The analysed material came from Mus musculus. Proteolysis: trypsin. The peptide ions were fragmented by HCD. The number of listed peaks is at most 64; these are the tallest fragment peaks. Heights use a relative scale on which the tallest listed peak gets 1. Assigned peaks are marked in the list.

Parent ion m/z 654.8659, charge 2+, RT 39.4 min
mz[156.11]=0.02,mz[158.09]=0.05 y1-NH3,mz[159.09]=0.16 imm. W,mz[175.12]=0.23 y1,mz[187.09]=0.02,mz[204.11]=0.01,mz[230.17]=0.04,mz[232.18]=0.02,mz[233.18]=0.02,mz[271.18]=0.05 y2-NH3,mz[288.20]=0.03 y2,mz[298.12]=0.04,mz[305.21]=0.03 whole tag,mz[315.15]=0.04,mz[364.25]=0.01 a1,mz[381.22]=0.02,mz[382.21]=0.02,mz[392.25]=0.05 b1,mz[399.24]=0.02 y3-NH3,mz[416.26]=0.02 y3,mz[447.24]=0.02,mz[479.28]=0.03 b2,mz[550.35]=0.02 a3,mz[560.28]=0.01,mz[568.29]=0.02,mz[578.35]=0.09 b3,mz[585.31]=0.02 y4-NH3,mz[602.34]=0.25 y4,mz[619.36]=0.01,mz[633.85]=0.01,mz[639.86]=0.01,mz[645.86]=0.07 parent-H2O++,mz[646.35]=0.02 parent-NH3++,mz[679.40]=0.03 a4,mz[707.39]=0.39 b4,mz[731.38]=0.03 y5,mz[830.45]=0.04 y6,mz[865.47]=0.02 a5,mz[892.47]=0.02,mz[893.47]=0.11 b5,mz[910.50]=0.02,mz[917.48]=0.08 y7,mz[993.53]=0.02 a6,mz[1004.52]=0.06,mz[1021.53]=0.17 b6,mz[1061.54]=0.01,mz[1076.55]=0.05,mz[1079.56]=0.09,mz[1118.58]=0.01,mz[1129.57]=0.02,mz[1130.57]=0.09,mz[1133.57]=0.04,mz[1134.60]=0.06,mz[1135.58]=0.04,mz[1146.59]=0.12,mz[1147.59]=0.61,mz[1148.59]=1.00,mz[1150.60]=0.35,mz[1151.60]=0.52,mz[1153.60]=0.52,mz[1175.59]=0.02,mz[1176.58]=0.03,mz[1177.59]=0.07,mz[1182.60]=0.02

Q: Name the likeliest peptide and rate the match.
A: [TMTpro]-SSVEWQIR (near certain, 99%)

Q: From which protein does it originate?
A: Argininosuccinate lyase (Asl, Q91YI0), residues 446 to 453.

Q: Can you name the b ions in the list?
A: b1, b2, b3, b4, b5 and b6.